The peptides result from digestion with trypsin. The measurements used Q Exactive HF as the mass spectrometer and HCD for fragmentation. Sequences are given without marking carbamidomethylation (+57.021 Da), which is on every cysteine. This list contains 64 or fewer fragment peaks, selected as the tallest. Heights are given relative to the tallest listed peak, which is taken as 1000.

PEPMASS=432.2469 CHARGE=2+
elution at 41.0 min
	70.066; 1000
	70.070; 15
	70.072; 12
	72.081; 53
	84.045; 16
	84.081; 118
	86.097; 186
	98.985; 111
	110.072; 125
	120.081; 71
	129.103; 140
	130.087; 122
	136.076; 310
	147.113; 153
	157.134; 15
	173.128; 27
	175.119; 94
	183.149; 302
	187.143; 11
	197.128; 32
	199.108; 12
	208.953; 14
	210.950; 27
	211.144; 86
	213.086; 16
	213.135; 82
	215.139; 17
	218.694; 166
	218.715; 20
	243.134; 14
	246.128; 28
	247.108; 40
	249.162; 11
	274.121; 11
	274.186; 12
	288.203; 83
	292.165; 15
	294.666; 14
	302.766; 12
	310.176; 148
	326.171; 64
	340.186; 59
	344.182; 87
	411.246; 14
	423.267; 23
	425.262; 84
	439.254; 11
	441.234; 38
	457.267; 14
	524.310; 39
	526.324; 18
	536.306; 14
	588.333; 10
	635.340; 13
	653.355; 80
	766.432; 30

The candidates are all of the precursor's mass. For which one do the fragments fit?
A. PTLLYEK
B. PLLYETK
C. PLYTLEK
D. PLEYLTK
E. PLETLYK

Best fit: E
Ion types: b and y; matched: 4 for A, 4 for B, 5 for C, 6 for D and 9 for E.

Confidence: probable, 95%
Fragment assignments: 70.066 (Imm-P), 84.045 (Imm-E-H2O), 84.081 (Imm-K-NH3), 86.097 (Imm-L/I), 129.103 (y(1)-H2O), 130.087 (y(1)-NH3), 136.076 (Imm-Y), 147.113 (y(1)), 183.149 (a(2)), 187.143 (internal TL-CO), 197.128 (internal TL-H2O), 211.144 (b(2)), 215.139 (internal TL), 243.134 (internal LE), 292.165 (y(2)-H2O), 310.176 (y(2)), 326.171 (internal LET-H2O), 340.186 (b(3)), 344.182 (internal LET), 423.267 (y(3)), 441.234 (b(4)), 457.267 (internal LETL), 524.310 (y(4)), 536.306 (b(5)-H2O), 635.340 (y(5)-H2O), 653.355 (y(5)), 766.432 (y(6))